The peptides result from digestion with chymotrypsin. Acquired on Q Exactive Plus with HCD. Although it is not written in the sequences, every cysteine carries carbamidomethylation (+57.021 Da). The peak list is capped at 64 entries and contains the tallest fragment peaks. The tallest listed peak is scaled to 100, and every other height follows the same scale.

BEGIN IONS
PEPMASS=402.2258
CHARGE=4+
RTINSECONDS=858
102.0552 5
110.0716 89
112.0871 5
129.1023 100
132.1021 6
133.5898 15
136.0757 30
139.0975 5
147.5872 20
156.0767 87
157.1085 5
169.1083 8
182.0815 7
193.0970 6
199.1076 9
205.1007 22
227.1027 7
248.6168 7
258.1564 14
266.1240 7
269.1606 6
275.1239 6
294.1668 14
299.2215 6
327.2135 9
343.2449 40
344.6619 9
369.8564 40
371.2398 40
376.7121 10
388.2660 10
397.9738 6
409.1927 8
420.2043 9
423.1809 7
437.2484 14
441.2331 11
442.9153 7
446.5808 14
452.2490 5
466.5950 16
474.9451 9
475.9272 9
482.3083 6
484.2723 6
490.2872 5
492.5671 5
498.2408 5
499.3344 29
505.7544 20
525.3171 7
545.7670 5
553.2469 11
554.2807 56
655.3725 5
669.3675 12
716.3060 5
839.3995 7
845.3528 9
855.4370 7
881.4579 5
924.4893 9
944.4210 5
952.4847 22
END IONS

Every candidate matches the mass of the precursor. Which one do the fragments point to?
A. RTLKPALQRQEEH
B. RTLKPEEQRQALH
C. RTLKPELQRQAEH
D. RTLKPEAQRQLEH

(B)
Series b and y, matched ions: 8 for A, 14 for B, 10 for C and 10 for D.

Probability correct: 99%
Fragment annotation: 102.0552: imm(E), 110.0716: imm(H), 112.0871: imm(R-NH3), 156.0767: y1, 199.1076: internal-PE-CO, 227.1027: internal-PE, 258.1564: b2, 269.1606: y2, 343.2449: a3, 369.8564: y9+++, 371.2398: b3, 376.7121: y6++, 397.9738: precursor-NH3++++, 441.2331: y7++, 446.5808: b11+++, 482.3083: b4-NH3, 484.2723: b12+++, 499.3344: b4, 505.7544: y8++, 545.7670: y9-NH3++, 554.2807: y9++, 669.3675: b11++, 881.4579: y7